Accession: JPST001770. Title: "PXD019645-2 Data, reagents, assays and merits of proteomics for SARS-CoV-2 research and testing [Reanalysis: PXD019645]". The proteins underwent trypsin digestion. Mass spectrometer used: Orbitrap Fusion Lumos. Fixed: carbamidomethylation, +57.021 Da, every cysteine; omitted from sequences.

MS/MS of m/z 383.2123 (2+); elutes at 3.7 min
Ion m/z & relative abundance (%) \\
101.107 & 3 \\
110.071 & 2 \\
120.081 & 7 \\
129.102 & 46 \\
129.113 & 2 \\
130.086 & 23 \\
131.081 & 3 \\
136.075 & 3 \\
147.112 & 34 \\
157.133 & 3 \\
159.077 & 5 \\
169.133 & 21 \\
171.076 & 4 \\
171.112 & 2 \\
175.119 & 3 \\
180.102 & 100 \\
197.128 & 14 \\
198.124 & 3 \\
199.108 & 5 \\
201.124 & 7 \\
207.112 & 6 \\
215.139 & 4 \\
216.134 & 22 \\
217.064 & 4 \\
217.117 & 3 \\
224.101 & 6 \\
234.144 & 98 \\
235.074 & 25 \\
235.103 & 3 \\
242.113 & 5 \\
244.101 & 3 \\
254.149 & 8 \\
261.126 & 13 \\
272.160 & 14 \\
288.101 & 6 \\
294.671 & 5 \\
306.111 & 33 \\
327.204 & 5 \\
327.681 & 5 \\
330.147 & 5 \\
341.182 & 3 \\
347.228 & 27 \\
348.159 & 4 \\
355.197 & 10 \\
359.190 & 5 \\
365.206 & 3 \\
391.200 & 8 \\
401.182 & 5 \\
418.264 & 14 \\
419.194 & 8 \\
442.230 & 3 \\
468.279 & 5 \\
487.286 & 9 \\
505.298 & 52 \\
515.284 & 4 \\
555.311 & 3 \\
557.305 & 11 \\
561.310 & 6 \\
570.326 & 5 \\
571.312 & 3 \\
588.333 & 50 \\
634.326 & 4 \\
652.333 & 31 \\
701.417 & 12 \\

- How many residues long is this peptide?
  The peptide has 7 residues.

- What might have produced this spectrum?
  1) LM(ox)SAISK: near certain

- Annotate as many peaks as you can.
  K immonium = 101.107; y1-H2O = 129.102; y1-NH3 = 130.086; SA-CO internal = 131.081; y1 = 147.112; SA internal = 159.077; b2-CH4SO = 197.128; y4-NH3^2 = 201.124; y2-H2O = 216.134; M(ox)S-H2O internal = 217.064; y2-NH3 = 217.117; y2 = 234.144; M(ox)S internal = 235.074; SAI-H2O internal = 254.149; b2 = 261.126; SAI internal = 272.160; M(ox)SA-H2O internal = 288.101; M(ox)SA internal = 306.111; b3-H2O = 330.147; y3 = 347.228; b3 = 348.159; b4-CH4SO = 355.197; SAIS internal = 359.190; a4 = 391.200; b4-H2O = 401.182; y4 = 418.264; b4 = 419.194; b5-CH4SO = 468.279; y5-H2O = 487.286; y5 = 505.298; b6-CH4SO = 555.311; y6-CH4SO = 588.333; y6-H2O = 634.326; y6 = 652.333

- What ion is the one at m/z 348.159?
  That peak, m/z 348.159, is b3: the first 3 residues (LMS), charge 1+.

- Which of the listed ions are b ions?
  b2, b3 and b4.